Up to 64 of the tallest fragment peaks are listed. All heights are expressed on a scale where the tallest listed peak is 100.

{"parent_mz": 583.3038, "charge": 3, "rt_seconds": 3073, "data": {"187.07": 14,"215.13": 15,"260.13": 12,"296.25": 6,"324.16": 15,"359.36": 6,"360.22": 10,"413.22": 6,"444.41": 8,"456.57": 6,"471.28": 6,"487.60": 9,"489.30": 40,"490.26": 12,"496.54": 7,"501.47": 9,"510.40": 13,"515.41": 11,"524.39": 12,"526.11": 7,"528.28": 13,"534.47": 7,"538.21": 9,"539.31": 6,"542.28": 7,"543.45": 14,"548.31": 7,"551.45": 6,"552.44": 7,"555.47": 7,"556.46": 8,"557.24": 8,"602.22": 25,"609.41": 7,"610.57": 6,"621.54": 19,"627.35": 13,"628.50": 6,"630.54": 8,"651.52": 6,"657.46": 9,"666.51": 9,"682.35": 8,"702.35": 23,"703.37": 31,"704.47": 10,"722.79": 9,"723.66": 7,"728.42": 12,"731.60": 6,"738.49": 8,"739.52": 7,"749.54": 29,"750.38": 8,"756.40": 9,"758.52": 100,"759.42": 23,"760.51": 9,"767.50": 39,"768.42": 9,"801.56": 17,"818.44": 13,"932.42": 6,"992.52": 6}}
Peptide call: TIALEVESSDTIENVK, secure
Mods: none | Formula: C74H126N18O30 | Calculated monoisotopic mass: 1746.8887 Da | Precursor mass error: +0.5 ppm | Share of listed intensity explained: 51% | Observed mass: 1746.890 Da | Order not fixed by the main ion series: T1-I2, A3-E5, T11-I12, N14-V15
Identified fragments:
- a2, 187.07
- b2, 215.13
- y3, 360.22
- b8-H2O++, 413.22
- y4-H2O, 471.28
- y4, 489.30
- y4 isotope, 490.26
- b5, 528.28
- b6-H2O, 609.41
- b12-H2O++, 621.54
- b6, 627.35
- b6 isotope, 628.50
- b12++, 630.54
- y6, 703.37
- y6 isotope, 704.47
- a7, 728.42
- b7-H2O, 738.49
- b7, 756.40
- y14-H2O++, 758.52
- y14++, 767.50
- b15++, 801.56
- y7, 818.44
- y9, 992.52

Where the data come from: Sample from Trypanosoma cruzi Dm28c. Sample details: strain: Dm28c; genotype: wild type. Peptides were generated by digestion with trypsin. MS used: LTQ Orbitrap XL ETD. MS2 resolution: low (0.5 m/z tolerance).